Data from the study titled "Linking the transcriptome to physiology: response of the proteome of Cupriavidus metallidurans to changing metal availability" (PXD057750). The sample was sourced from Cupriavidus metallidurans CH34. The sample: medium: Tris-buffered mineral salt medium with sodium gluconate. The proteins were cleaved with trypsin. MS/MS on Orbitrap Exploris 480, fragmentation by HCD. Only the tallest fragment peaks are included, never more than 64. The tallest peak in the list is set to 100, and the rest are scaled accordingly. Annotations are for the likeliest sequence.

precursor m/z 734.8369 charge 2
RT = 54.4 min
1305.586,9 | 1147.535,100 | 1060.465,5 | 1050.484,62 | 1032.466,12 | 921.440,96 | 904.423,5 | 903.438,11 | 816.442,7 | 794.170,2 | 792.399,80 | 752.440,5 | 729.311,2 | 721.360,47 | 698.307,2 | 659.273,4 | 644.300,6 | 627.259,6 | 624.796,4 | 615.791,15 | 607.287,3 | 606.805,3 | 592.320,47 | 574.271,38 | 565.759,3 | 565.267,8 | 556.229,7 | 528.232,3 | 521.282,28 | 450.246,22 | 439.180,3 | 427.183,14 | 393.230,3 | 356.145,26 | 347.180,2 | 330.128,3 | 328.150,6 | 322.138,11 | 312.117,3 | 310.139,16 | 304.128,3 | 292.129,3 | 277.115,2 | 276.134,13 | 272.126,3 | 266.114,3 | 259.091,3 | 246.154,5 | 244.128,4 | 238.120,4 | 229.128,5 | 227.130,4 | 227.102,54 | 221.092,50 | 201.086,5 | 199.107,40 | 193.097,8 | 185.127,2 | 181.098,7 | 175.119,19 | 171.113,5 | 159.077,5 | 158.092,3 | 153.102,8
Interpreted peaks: y11 1147.54, y9 921.44, y8 792.40, y10 1050.48, internal PE 227.10, b2 221.09, y7 721.36, y6 592.32, internal TP 199.11, y11++ 574.27, y5 521.28, internal PEE 356.15, y4 450.25, y1 175.12, internal TPE-H2O 310.14, y12-H2O++ 615.79, internal PEEA 427.18, internal AGF 276.13, y10-H2O 1032.47, y9-H2O 903.44, b3 322.14, y11-H2O++ 565.27, a2 193.10, internal TP-H2O 181.10, y13-H2O++ 644.30, internal TPE 328.15, internal PEEAEA 627.26, internal TP-CO 171.11, internal GT 159.08, internal EA 201.09, y2 246.15, y2-NH3 229.13, y12++ 624.80, b6-H2O 659.27, internal EEA 330.13, y1-NH3 158.09, y11-NH3++ 565.76, b3-H2O 304.13, internal EEA-H2O 312.12, internal EE 259.09
Peptide candidates:
- YGTPEEAEAAGFAR, 99%
Mods: none
Molecular formula: C64H93N17O23
Precursor error: -2.6 ppm
Share of listed intensity explained: 90%
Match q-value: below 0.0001
Protein match: Uncharacterized protein (Rmet_1021, Q1LPL9)
Protein positions: 58-71
Organism: Cupriavidus metallidurans
Residues the ladder does not order: Y1-G2, G11-F12